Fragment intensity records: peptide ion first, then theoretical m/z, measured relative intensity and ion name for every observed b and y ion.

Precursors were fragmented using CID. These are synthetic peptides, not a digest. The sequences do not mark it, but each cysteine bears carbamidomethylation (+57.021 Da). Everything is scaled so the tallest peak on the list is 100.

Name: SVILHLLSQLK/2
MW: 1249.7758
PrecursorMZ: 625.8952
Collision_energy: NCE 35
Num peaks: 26
187.108 7 b2
260.197 11 y2
300.192 24 b3
332.213 3 b6++
351.231 1 y6++
388.255 4 y3
413.276 9 b4
419.761 28 y7++
432.271 2 b8++
475.287 41 y4
476.303 35 y8++
496.300 9 b9++
532.845 64 y9++
550.335 31 b5
552.842 5 b10++
582.379 25 y10++
588.372 44 y5
663.419 27 b6
701.456 41 y6
776.503 30 b7
838.515 100 y7
863.535 9 b8
951.599 28 y8
991.594 20 b9
1064.683 15 y9
1104.678 25 b10

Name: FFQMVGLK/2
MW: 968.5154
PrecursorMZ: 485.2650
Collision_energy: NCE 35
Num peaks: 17
147.113 1 y1
208.647 1 y4++
260.197 1 y2
274.167 1 y5++
295.144 25 b2
317.218 10 y3
338.197 2 y6++
411.731 5 y7++
416.287 6 y4
423.203 8 b3
547.327 24 y5
554.243 3 b4
653.312 4 b5
675.386 100 y6
710.333 1 b6
822.454 9 y7
823.417 7 b7

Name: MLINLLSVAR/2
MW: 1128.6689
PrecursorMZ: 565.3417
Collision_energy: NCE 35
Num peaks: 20
175.119 4 y1
245.132 39 b2
246.156 16 y2
273.174 1 y5++
345.224 22 y3
358.216 18 b3
432.257 95 y4
443.279 21 y8++
472.259 23 b4
499.821 11 y9++
545.341 100 y5
585.343 44 b5
658.425 25 y6
698.427 45 b6
772.468 78 y7
785.459 9 b7
884.527 7 b8
885.552 95 y8
955.565 7 b9
998.636 8 y9

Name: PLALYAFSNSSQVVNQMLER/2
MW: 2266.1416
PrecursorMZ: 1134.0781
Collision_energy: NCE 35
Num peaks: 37
395.265 7 b4
417.246 12 y3
548.286 19 y4
558.329 14 b5
602.311 2 y10++
629.366 18 b6
645.827 2 y11++
676.345 15 y5
746.365 1 y13++
776.434 20 b7
790.388 100 y6
855.417 1 y15++
863.466 12 b8
889.456 72 y7
936.949 2 y16++
977.509 10 b9
988.524 43 y8
993.491 3 y17++
1064.541 17 b10
1085.552 2 y19++
1116.583 70 y9
1151.573 3 b11
1203.615 41 y10
1279.632 16 b12
1290.647 35 y11
1378.700 33 b13
1404.690 32 y12
1477.769 40 b14
1491.722 57 y13
1591.812 9 b15
1638.790 36 y14
1709.828 27 y15
1719.870 9 b16
1850.911 4 b17
1872.891 12 y16
1963.995 4 b18
1985.975 2 y17

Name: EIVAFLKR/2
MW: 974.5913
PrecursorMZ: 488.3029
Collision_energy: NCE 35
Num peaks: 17
175.119 13 y1
243.134 29 b2
282.187 7 y4++
303.214 16 y2
317.705 25 y5++
342.202 10 b3
367.240 94 y6++
413.239 6 b4
416.298 39 y3
423.782 21 y7++
560.308 4 b5
563.366 72 y4
634.404 100 y5
673.392 5 b6
733.472 92 y6
801.487 2 b7
846.556 1 y7

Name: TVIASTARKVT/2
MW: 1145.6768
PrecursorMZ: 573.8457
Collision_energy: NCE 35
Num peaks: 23
201.123 14 b2
219.134 2 y2
314.207 9 b3
347.229 2 y3
381.727 3 y7++
385.245 6 b4
400.735 1 b8++
417.246 6 y8++
464.782 12 b9++
472.277 1 b5
473.788 68 y9++
503.330 4 y4
514.317 100 b10++
523.322 9 y10++
644.361 2 b7
675.415 9 y6
762.447 27 y7
800.462 7 b8
833.484 27 y8
928.557 15 b9
946.568 20 y9
1027.626 1 b10
1045.636 1 y10

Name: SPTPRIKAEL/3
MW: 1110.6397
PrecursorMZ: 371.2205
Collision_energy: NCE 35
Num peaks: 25
132.102 4 y1
185.092 30 b2
230.642 1 y4++
261.145 1 y2
270.150 1 b5++
286.140 1 b3
287.184 1 y5++
326.692 1 b6++
332.182 1 y3
365.235 5 y6++
383.193 1 b4
390.740 2 b7++
413.761 23 y7++
426.259 1 b8++
460.277 1 y4
464.285 100 y8++
490.780 20 b9++
512.811 42 y9++
539.294 1 b5
573.361 1 y5
652.378 1 b6
729.462 1 y6
780.473 1 b7
826.515 1 y7
851.510 1 b8

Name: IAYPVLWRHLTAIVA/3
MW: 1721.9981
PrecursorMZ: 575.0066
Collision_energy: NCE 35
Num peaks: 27
185.128 5 b2
189.123 2 y2
302.207 1 y3
348.192 3 b3
373.245 2 y4
445.245 2 b4
474.292 5 y5
500.292 3 b8++
533.811 2 y9++
544.313 10 b5
568.822 3 b9++
587.376 1 y6
590.353 1 y10++
625.364 1 b10++
639.888 1 y11++
657.397 1 b6
675.888 8 b11++
688.414 26 y12++
711.406 6 b12++
724.435 1 y7
767.948 100 b13++
769.946 86 y13++
805.464 22 y14++
817.482 99 b14++
843.476 1 b7
880.536 1 y8
1136.636 1 b9

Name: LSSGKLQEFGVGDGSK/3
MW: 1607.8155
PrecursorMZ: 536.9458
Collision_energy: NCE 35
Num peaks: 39
201.123 10 b2
232.111 1 y5++
234.145 1 y2
237.140 1 b5++
281.645 1 y6++
288.155 1 b3
291.166 3 y3
310.156 1 y7++
345.177 1 b4
357.711 1 b7++
383.690 6 y8++
406.193 1 y4
422.232 2 b8++
448.211 1 y9++
463.215 15 y5
473.272 2 b5
495.766 6 b9++
512.241 1 y10++
562.283 5 y6
568.783 1 y11++
573.811 7 b11++
586.356 1 b6
602.322 1 b12++
619.305 23 y7
632.830 1 y12++
659.836 2 b13++
661.341 6 y13++
688.346 1 b14++
704.857 100 y14++
714.414 2 b7
731.862 2 b15++
748.373 30 y15++
766.373 5 y8
843.457 4 b8
895.416 2 y9
990.525 1 b9
1023.474 1 y10
1047.547 1 b10
1136.558 1 y11